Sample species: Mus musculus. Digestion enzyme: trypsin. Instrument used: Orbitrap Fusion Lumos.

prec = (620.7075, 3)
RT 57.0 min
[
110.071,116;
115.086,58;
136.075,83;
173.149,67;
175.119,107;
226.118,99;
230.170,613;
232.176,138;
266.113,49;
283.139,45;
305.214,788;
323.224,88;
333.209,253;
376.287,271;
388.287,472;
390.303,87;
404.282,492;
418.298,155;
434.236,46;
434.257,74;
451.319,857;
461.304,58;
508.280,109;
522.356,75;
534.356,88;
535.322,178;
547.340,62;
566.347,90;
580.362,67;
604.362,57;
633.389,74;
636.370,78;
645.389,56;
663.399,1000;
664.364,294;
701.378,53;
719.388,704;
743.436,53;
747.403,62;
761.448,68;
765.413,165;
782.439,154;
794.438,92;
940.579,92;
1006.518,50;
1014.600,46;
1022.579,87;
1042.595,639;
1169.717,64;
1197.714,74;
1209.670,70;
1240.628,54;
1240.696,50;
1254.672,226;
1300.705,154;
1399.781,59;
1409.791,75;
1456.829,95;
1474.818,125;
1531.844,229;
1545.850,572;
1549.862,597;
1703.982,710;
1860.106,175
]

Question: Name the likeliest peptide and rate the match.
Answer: [+304.2071]-VMETK[+304.2071]PDK[+304.2071] (99%)

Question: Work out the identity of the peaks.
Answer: 451.319 = y1; 566.347 = y2; 663.399 = y3; 1456.829 = y7; 404.282 = b1; 535.322 = b2; 664.364 = b3; 765.413 = b4; 1197.714 = b5; 1409.791 = b7; 645.389 = y3-H2O; 747.403 = b4-H2O; 376.287 = a1; 636.370 = a3; 1169.717 = a5; 1860.106 = prec; 794.438 = internal METK[+304.2071]; 305.214 = intact tag